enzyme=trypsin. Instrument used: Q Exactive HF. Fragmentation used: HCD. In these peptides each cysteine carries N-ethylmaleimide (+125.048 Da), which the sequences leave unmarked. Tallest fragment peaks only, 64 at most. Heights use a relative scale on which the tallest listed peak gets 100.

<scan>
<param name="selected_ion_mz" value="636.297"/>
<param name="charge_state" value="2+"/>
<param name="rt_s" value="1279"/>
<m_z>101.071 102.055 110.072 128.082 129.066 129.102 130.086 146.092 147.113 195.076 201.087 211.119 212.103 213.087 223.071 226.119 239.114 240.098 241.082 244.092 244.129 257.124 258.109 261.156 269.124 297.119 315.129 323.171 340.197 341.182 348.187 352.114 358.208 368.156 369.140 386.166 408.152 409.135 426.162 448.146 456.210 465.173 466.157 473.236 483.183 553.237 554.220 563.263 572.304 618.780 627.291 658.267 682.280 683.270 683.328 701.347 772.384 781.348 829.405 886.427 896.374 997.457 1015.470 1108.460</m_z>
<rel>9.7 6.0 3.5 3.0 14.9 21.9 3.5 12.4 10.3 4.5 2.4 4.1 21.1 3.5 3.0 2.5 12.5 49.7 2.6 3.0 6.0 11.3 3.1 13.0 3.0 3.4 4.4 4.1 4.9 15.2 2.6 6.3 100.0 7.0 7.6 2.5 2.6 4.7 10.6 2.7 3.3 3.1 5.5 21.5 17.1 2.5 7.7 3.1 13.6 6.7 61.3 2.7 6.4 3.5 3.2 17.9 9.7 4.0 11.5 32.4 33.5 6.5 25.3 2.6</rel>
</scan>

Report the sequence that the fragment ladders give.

Precursor: m/z 636.297; charge: 2+; neutral mass: 1270.579 Da.

The y-ion series, read from the C-terminus, with a start of 19.018 (water plus a proton):
y1 147.113: +128.095 = K
y2 261.156: +114.043 = N
y3 358.208: +97.052 = P
y4 473.236: +115.028 = D
y5 572.304: +99.068 = V
y6 701.347: +129.043 = E
y7 772.384: +71.037 = A
y8 829.405: +57.021 = G
y9 886.427: +57.022 = G
y10 1015.470: +129.043 = E
What remains between the final y ion and the whole peptide (MH+)? 256.12 = possibly Q + Q

Start at 1.007 (a proton) and follow the b series from the N-terminus:
b2 257.124: +256.117 = possibly Q + Q
b3 386.166: +129.042 = E

So far the sequence reads [gap 256.117]EGGAEVDPNK, with masses in place of the unread parts.

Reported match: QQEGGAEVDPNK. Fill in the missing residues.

- QQ: calculated 256.117, observed 256.117
The whole peptide comes to 1270.579 Da, against 1270.579 measured.

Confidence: 99%
Labelled peaks:
a1: 101.071
immonium E: 102.055
int. GA: 129.066
y1-H2O: 129.102
y1-NH3: 130.086
y1: 147.113
int. AE: 201.087
int. PN: 212.103
int. DP: 213.087
b2-H2O: 239.114
b2-NH3: 240.098
int. EGG: 244.092
y2-NH3: 244.129
b2: 257.124
int. QE: 258.109
y2: 261.156
int. QEG-H2O: 297.119
int. QEG: 315.129
y3-H2O: 340.197
y3-NH3: 341.182
y3: 358.208
b3-H2O: 368.156
b3-NH3: 369.140
b3: 386.166
b4-NH3: 426.162
y4-NH3: 456.210
y4: 473.236
b5-NH3: 483.183
b6-H2O: 553.237
b6-NH3: 554.220
y11-H2O 2+: 563.263
y5: 572.304
p-H2O 2+: 627.291
b7-H2O: 682.280
b7-NH3: 683.270
y6: 701.347
y7: 772.384
b8-H2O: 781.348
y8: 829.405
y9: 886.427
b9-H2O: 896.374
y10-H2O: 997.457
y10: 1015.470
b11-NH3: 1108.460